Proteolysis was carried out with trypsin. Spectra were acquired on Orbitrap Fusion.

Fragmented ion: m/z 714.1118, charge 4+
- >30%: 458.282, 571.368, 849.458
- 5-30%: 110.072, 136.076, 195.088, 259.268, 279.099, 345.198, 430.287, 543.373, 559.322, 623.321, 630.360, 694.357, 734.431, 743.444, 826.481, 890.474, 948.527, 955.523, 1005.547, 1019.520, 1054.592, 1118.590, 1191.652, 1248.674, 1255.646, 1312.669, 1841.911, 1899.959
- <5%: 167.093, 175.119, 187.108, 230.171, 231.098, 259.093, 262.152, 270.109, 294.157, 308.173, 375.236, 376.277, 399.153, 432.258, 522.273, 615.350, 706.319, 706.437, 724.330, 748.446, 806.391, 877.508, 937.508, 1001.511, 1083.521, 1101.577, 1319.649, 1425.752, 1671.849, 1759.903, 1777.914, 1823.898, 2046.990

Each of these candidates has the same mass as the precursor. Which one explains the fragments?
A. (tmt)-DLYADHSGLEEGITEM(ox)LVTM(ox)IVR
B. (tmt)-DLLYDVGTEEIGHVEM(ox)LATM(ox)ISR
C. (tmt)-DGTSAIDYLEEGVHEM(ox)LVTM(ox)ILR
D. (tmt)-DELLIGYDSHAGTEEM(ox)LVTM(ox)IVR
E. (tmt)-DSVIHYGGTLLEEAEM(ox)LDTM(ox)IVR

B

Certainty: near certain, 99%
Fragment annotation: y1 +R = 175.119 | y2 +S = 262.152 | y3 +I = 375.236 | y4 +M(ox) = 522.273 | y5 +T = 623.321 | y6 +A = 694.357 | y9 +EM(ox)L = 1083.521 | y11 +HV = 1319.649 | b1 +(tmt)-D = 345.198 | b2 +L = 458.282 | b3 +L = 571.368 | b4 +Y = 734.431 | b5 +D = 849.458 | b6 +V = 948.527 | b7 +G = 1005.547 | b13 = 1671.849 | b15 +VE = 1899.959 | b16 +M(ox) = 2046.990 | y5-CH4SO = 559.322 | y6-CH4SO = 630.360 | y7-CH4SO = 743.444 | y8-CH4SO = 890.474 | y9-CH4SO = 1019.520 | y10-CH4SO = 1118.590 | y11-CH4SO = 1255.646 | y12-CH4SO = 1312.669 | y13-CH4SO = 1425.752 | y17-CH4SO = 1841.911 | a2 = 430.287 | a3 = 543.373 | a4 = 706.437 | internal-GH-CO = 167.093 | internal-GH = 195.088 | internal-TE = 231.098 | internal-EE = 259.093 | internal-YD = 279.099 | internal-GHV = 294.157 | internal-IGH = 308.173 | imm H = 110.072 | imm Y = 136.076 | whole tag = 230.171